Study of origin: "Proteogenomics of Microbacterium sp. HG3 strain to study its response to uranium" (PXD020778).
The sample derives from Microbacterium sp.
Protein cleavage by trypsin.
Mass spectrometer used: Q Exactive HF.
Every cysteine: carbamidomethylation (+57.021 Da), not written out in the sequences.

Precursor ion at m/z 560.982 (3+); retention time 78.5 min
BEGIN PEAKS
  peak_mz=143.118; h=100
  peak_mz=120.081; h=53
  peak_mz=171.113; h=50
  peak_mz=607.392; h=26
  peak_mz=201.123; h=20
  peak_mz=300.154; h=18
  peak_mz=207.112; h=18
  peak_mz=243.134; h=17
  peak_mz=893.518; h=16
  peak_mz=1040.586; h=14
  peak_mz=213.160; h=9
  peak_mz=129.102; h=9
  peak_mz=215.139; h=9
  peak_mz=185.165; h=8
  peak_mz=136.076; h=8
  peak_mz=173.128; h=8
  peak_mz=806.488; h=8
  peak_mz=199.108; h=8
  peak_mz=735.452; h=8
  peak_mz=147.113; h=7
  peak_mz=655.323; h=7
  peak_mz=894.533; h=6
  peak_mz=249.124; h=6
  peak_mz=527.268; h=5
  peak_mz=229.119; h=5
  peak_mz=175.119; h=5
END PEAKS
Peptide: GLEVIEFSAGAPHLLK (high, 99%)
PTMs: none
Formula: C78H125N19O22
Monoisotopic mass: 1679.9247 Da
Explained intensity: 84%
Bonds covered: 8 of 15
Measured neutral mass: 1679.924 Da
Order taken from the database: G1-L2, V4-E6, G10-A11, P12-L15
Peak identities: 120.08 (imm(F)) | 129.10 (y1-H2O) | 143.12 (a2) | 147.11 (y1) | 171.11 (b2) | 185.17 (internal-VI-CO) | 201.12 (internal-EV-CO) | 213.16 (internal-VI) | 215.14 (internal-LE-CO) | 229.12 (internal-EV) | 243.13 (internal-LE) | 300.15 (b3) | 607.39 (y5) | 735.45 (y7) | 806.49 (y8) | 893.52 (y9) | 1040.59 (y10)